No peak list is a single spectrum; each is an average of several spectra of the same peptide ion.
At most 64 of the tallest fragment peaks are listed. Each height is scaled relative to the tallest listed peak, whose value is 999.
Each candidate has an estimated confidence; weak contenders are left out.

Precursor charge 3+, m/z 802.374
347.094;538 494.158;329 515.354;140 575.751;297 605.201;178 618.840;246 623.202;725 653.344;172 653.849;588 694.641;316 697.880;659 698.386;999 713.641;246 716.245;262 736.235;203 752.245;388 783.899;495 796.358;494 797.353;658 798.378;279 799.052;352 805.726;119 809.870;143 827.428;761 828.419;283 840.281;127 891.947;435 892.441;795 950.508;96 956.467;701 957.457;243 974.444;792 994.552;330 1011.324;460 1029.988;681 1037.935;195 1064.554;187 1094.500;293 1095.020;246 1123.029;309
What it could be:
  C[+57.0215]GEFEESGDPEGHFQALLALAK | 0.99
Calculated mass: 2404.1005 Da | Explained intensity: 64% | Order not shown by the fragments: G2-E3, G8-D9, P10-H13, F14-L17, L18-A19, A21-K22
Interpreted peaks: {"y13++ isotope": 698.39, "y17++ isotope": 892.44, "y16++": 827.43, "b5+": 623.20, "y18++": 956.47, "y19++": 1029.99, "y13++": 697.88, "b3+": 347.09, "y15++": 783.90, "precursor-H2O+++": 796.36, "b9+": 1011.32, "y17++": 891.95, "b6+": 752.25, "b4+": 494.16, "y21++": 1123.03, "b20++": 1094.50, "b13++": 716.25, "b20++ isotope": 1095.02, "b19++": 1037.94, "b5-H2O+": 605.20, "y5+": 515.35}

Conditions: The sample is from Zea mays. The spectra were recorded with CID fragmentation.